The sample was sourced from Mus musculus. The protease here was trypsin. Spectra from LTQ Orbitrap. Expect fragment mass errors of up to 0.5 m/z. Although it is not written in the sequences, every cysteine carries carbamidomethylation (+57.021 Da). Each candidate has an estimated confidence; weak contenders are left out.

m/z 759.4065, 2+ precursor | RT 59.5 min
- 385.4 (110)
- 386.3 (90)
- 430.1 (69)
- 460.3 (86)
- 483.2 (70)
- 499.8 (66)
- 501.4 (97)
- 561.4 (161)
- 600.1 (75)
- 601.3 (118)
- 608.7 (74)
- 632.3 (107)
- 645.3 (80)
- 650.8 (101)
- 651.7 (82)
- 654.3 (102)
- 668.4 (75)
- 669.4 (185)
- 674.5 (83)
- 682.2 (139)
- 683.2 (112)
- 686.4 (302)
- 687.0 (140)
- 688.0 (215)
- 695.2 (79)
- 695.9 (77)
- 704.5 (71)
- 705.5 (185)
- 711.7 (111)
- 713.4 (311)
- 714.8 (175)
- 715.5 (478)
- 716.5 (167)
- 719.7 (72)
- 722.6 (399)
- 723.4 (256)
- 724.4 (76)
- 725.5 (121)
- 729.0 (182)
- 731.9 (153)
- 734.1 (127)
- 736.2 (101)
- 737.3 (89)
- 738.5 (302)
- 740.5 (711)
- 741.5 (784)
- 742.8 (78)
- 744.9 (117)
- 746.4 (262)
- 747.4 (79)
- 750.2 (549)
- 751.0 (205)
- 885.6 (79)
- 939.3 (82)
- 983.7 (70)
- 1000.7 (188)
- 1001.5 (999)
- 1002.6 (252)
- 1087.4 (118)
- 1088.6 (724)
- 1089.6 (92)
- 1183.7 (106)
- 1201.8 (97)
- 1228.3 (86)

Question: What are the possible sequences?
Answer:
1) AGGMLSPETLTGIHK[Label:13C(6)] (confidence 99%)

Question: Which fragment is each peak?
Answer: 430.1 b_5 | 460.3 y_4 | 501.4 y_9^2+ | 561.4 y_5 | 601.3 y_11^2+ | 674.5 y_6 | 750.2 precursor-18^2+ | 939.3 b_10-18 | 983.7 y_9-18 | 1001.5 y_9 | 1002.6 y_9 13C | 1088.6 y_10 | 1089.6 y_10 13C | 1183.7 y_11-18 | 1201.8 y_11

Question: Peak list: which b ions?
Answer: b5.

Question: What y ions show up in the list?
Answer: y4, y5, y6, y9, y10 and y11.

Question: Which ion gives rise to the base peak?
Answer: The m/z 1001.5 peak is y_9, meaning the last 9 residues (PETLTGIHK), charge 1+.

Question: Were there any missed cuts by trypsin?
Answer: None present.